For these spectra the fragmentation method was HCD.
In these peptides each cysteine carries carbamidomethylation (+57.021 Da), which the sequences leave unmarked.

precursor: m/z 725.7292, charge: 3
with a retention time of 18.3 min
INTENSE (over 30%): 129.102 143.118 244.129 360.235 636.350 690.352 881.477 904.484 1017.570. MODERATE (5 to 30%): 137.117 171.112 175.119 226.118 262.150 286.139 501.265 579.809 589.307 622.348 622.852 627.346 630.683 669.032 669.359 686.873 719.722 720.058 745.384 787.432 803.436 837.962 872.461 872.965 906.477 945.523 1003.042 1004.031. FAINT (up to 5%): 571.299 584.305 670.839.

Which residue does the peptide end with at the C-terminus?
Arginine (R)

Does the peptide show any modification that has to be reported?
No, nothing to report.

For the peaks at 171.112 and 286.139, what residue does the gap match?
Spacing 115.027 -> aspartate (D), residue mass 115.027.

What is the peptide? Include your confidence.
AVDKSTGKENKITITNDKGR
How sure: 99%

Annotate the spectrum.
904.484 (y8), 143.118 (a2), 360.235 (y3), 690.352 (y6), 881.477 (y16²⁺), 636.350 (b12²⁺), 244.129 (DK internal), 1017.570 (y9), 803.436 (y7), 579.809 (b11²⁺), 171.112 (b2), 720.058 (prec-NH3³⁺), 1003.042 (y18²⁺), 719.722 (prec-H2O³⁺), 630.683 (y17³⁺), 627.346 (b12-H2O²⁺), 589.307 (y5), 945.523 (y17²⁺), 872.965 (y16-NH3²⁺), 787.432 (b8), 837.962 (y15²⁺), 286.139 (b3), 501.265 (b5), 175.119 (y1), 872.461 (y16-H2O²⁺), 686.873 (b13²⁺), 584.305 (b6-H2O), 571.299 (y5-H2O)